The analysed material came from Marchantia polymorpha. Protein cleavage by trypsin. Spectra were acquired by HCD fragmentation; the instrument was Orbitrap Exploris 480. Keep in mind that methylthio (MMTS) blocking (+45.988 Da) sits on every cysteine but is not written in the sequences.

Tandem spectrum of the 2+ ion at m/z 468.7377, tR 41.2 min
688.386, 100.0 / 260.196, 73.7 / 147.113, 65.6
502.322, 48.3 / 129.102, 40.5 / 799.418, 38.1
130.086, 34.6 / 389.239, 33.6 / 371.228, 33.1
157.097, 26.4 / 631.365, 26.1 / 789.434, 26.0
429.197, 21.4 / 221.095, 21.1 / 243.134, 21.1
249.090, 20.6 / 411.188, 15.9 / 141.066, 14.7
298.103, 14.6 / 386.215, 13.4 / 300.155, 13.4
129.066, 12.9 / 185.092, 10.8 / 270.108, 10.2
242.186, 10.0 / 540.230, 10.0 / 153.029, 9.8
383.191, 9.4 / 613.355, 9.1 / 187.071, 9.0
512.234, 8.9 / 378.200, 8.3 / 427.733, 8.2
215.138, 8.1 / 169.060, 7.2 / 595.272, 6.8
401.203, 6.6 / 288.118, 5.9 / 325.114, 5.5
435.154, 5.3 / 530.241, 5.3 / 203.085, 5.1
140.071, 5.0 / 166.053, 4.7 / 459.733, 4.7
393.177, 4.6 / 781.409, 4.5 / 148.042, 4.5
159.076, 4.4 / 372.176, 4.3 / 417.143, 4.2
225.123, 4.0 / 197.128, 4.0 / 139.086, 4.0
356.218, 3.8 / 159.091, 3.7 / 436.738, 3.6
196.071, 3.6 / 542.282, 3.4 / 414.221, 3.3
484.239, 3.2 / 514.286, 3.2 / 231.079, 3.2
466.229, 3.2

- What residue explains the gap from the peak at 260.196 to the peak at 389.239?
  Between the peaks lies a gap of 129.043, matching glutamate (E), for which the residue mass is 129.043.

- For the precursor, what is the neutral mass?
  The m/z less the proton mass (1.00728), all multiplied by 2, is 935.461 Da.

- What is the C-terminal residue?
  Lysine (K)

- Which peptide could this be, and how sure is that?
  M[Oxidation]TGEIELK
Conf.: confident

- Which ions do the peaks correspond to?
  {"y(1)-H2O+": 129.102, "y(1)-NH3+": 130.086, "internal TG-H2O": 141.066, "y(1)+": 147.113, "internal TG": 159.076, "internal GE-H2O": 169.060, "b(2)-CH4SO+": 185.092, "internal GE": 187.071, "internal EI-CO": 215.138, "a(2)+": 221.095, "internal EI-H2O": 225.123, "b(2)-H2O+": 231.079, "y(2)-H2O+": 242.186, "internal EI": 243.134, "b(2)+": 249.090, "y(2)+": 260.196, "internal TGE-H2O": 270.108, "internal TGE": 288.118, "internal GEI": 300.155, "internal IEL": 356.218, "y(3)-H2O+": 371.228, "internal EIE": 372.176, "y(7)-H2O++": 386.215, "y(3)+": 389.239, "internal TGEI": 401.203, "b(4)-H2O+": 417.143, "internal GEIE": 429.197, "b(4)+": 435.154, "precursor-CH4SO++": 436.738, "precursor-H2O++": 459.733, "b(5)-CH4SO+": 484.239, "y(4)+": 502.322, "y(5)-H2O+": 613.355, "y(5)+": 631.365, "y(6)+": 688.386, "y(7)+": 789.434}

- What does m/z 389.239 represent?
  m/z 389.239 is assigned as y(3)+, that is, the last 3 residues (ELK), charge 1+.

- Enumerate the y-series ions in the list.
  y1, y2, y3, y4, y5, y6 and y7.

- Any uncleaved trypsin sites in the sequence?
  None were missed.